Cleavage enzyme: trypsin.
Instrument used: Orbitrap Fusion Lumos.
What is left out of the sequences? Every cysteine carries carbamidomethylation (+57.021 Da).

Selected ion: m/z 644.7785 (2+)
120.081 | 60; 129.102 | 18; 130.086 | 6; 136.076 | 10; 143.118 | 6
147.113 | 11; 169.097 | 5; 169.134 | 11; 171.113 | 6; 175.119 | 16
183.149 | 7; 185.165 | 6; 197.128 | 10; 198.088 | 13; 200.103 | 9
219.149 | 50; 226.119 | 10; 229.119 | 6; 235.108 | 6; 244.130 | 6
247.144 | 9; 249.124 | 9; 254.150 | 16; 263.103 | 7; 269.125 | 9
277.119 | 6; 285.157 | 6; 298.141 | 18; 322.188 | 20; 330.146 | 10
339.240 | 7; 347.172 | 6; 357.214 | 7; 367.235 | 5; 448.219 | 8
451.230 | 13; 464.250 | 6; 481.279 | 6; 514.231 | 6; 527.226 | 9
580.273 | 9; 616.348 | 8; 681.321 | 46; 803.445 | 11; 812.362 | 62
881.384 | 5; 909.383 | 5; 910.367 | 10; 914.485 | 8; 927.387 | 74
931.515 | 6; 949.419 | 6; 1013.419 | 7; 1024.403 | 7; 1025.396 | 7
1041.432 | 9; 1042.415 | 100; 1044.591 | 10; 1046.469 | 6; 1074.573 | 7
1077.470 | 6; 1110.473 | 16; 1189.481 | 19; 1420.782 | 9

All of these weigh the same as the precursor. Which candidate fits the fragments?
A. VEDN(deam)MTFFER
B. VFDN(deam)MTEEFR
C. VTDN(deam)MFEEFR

B
b and y ions matched: 4 for A, 10 for B and 5 for C.

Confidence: 0.99
Matched peaks: immonium F = 120.081, y1 = 175.119, a2 = 219.149, int. FD-CO = 235.108, b2 = 247.144, int. EF-CO = 249.124, int. FD = 263.103, int. EF = 277.119, y2 = 322.188, y3 = 451.230, y4 = 580.273, y5 = 681.321, y6 = 812.362, y7-H2O = 909.383, y7-NH3 = 910.367, y7 = 927.387, y8-H2O = 1024.403, y8-NH3 = 1025.396, y8 = 1042.415, y9 = 1189.481